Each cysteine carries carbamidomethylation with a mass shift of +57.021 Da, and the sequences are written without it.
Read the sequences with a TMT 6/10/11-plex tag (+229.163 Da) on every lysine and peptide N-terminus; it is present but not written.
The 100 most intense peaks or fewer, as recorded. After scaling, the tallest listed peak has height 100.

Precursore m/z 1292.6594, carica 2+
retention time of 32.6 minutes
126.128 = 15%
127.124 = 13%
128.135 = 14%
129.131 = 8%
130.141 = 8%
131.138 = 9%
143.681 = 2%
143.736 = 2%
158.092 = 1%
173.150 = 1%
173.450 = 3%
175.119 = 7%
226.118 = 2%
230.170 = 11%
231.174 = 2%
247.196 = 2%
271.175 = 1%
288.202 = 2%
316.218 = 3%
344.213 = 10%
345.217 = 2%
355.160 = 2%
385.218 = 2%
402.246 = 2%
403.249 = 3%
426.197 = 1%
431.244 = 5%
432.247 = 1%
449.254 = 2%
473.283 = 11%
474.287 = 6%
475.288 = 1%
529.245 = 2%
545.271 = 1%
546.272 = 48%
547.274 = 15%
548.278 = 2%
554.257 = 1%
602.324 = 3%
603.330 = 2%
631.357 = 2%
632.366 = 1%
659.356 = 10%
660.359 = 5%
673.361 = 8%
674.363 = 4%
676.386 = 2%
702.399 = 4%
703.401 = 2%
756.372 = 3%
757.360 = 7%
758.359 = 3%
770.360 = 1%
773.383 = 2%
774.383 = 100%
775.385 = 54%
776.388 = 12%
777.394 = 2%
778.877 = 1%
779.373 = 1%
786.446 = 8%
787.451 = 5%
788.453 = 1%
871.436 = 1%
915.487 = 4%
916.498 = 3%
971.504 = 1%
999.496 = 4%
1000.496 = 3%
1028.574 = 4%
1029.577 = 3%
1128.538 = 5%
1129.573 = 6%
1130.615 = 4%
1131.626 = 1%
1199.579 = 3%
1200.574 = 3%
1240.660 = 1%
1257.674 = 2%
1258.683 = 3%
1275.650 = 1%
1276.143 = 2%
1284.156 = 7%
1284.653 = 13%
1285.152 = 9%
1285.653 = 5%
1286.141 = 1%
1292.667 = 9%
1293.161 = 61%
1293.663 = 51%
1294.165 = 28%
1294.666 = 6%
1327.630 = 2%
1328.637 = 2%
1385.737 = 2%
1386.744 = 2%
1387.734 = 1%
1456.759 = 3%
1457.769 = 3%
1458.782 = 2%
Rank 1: NSDIDPQEAQQTLEIAEANLR
ID confidence: 99%
Next best: none in contention
Modified residues: only the fixed ones
Precursor error: +2.4 ppm
Cleavages seen: 19 of 20
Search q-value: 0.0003
From protein: ATP synthase epsilon chain, chloroplastic (atpE, P09468)
Protein's organism: Arabidopsis thaliana
Precursor neutral mass: 2583.304 Da
Stretches of unproven order: Q11-T12
Labelled peaks:
y1 175.119
y2 288.202
y3 402.246
y4 473.283
y5 602.324
y6 673.361
y7 786.446
y8 915.487
y9 1028.574
y11 1257.674
y12 1385.737
b1 344.213
b2 431.244
b3 546.272
b4 659.356
b5 774.383
b6 871.436
b7 999.496
b8 1128.538
b9 1199.579
b10 1327.630
y1-NH3 158.092
y2-NH3 271.175
y3-NH3 385.218
y11-NH3 1240.660
b3-NH3 529.245
b5-H2O 756.372
b5-NH3 757.360
a1 316.218
a2 403.249
a4 631.357
a7 971.504
int. PQ 226.118
int. PQE 355.160
int. PQEA 426.197
int. PQEAQ 554.257
tag ion 230.170
tag reporter 126.128
tag reporter 127.124
tag reporter 128.135
tag reporter 129.131
tag reporter 130.141
tag reporter 131.138
tag ion isotope 231.174
b1 isotope 345.217
b2 isotope 432.247
y4 isotope 474.287
y4 2nd isotope 475.288
b3 isotope 547.274
b3 2nd isotope 548.278
y5 isotope 603.330
a4 isotope 632.366
b4 isotope 660.359
y6 isotope 674.363
b5-NH3 isotope 758.359
b5 isotope 775.385
b5 2nd isotope 776.388
b5 3rd isotope 777.394
y7 isotope 787.451
y7 2nd isotope 788.453
y8 isotope 916.498
b7 isotope 1000.496
y9 isotope 1029.577
b9 isotope 1200.574
y11 isotope 1258.683
b10 isotope 1328.637
y12 isotope 1386.744

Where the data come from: The sample derives from Arabidopsis thaliana. Sample details: material: seedling. Peptides were produced with trypsin as the protease. Mass spectrometer Q Exactive, fragmentation HCD.